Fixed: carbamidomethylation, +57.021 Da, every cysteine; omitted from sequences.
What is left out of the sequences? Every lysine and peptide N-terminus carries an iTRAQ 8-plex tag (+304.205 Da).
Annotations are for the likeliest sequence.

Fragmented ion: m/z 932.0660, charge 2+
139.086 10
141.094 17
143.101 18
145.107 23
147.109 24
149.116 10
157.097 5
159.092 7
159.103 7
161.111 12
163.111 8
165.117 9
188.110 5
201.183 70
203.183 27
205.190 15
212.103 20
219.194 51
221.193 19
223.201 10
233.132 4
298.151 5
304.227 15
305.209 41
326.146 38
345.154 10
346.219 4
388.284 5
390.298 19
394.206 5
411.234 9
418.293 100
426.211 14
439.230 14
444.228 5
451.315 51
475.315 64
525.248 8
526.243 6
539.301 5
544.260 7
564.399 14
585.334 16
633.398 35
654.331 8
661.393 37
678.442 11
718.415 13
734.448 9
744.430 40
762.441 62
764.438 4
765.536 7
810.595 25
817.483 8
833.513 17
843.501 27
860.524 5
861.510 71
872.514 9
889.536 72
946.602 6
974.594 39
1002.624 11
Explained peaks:
159.09 → imm. W
212.10 → int(PN)
305.21 → intact tag
326.15 → int(PNN)
345.15 → int(GWT)
390.30 → a1
418.29 → b1
439.23 → int(IPNN)
451.32 → y1
475.32 → b2
564.40 → y2
633.40 → a3
661.39 → b3
678.44 → y3
734.45 → a4
744.43 → b4-H2O
762.44 → b4
833.51 → a5
843.50 → b5-H2O
861.51 → b5
872.51 → y5-NH3
889.54 → y5
946.60 → a6
974.59 → b6
1002.62 → y6
Call: LGWTVIPNNLK
Match probability: 0.99
Calculated monoisotopic mass: 1862.1239 Da
Mass error: -3.5 ppm
Bond coverage: 9 of 10
Taxon: Phaeodactylum tricornutum

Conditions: This one is from Phaeodactylum tricornutum. Recorded for this sample: material: cells. Digestion of the proteins employed trypsin. These spectra were measured on LTQ Orbitrap Velos.